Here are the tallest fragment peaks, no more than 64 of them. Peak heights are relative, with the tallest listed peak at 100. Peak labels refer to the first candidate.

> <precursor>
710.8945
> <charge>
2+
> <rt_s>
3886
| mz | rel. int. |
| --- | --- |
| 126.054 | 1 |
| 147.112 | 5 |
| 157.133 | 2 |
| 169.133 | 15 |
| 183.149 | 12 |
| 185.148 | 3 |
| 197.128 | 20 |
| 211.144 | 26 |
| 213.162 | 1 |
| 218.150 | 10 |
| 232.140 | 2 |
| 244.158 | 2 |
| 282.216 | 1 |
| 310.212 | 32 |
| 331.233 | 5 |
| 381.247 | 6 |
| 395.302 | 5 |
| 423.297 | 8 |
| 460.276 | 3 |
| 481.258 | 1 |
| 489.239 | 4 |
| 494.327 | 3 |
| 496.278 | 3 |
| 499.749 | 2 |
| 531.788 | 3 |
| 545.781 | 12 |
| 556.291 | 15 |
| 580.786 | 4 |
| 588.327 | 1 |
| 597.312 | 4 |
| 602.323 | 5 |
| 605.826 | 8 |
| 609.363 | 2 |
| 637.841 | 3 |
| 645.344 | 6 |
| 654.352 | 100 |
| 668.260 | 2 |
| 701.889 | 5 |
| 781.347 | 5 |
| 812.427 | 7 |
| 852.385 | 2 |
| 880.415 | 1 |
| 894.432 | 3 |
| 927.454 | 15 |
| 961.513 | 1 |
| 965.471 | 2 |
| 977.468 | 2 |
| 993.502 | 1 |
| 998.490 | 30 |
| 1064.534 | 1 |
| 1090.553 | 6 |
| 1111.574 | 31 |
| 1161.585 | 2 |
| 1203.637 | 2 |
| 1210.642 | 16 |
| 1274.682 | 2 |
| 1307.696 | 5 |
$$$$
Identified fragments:
147.112	y1 +K
218.150	y2 +A
331.233	y3 +I
460.276	y4 +Q[Deamidated]
812.427	y7 +TNH
927.454	y8 +D
998.490	y9 +A
499.749	y9++
1111.574	y10 +L
556.291	y10++
1210.642	y11 +V
605.826	y11++
1307.696	y12 +P
654.352	y12++
211.144	b2 +IP
310.212	b3 +V
423.297	b4 +L
609.363	b6 +AD
961.513	b9 +TNH
481.258	b9++
1090.553	b10 +Q[Deamidated]
545.781	b10++
1203.637	b11 +I
602.323	b11++
1274.682	b12 +A
637.841	b12++
597.312	y11-NH3++
645.344	y12-H2O++
183.149	a2
282.216	a3
395.302	a4
701.889	prec-H2O++
169.133	internal-PV-CO
197.128	internal-PV
213.162	internal-VL
381.247	internal-PVLA
496.278	internal-PVLAD
Best hit: IPVLADTNHQ[Deamidated]IAK
ID confidence: 99%
Mods: deamidation on Q10; Formula: C63H105N17O20; Theoretical neutral mass: 1419.7722 Da; Precursor mass error: +1.6 ppm; Bonds covered: 10 of 12; Source protein: thioredoxin-dependent peroxiredoxin (HPBE_LOCUS24496, A0A183GP77); Measured neutral mass: 1419.774 Da

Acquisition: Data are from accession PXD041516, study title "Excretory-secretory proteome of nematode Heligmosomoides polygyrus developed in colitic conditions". The sample was obtained from Heligmosomoides polygyrus bakeri. Experimental condition: material: excretory-secretory products; time: L4 stage (6 days post infection). Peptides were produced with trypsin as the protease. MS instrument: LTQ Orbitrap Elite.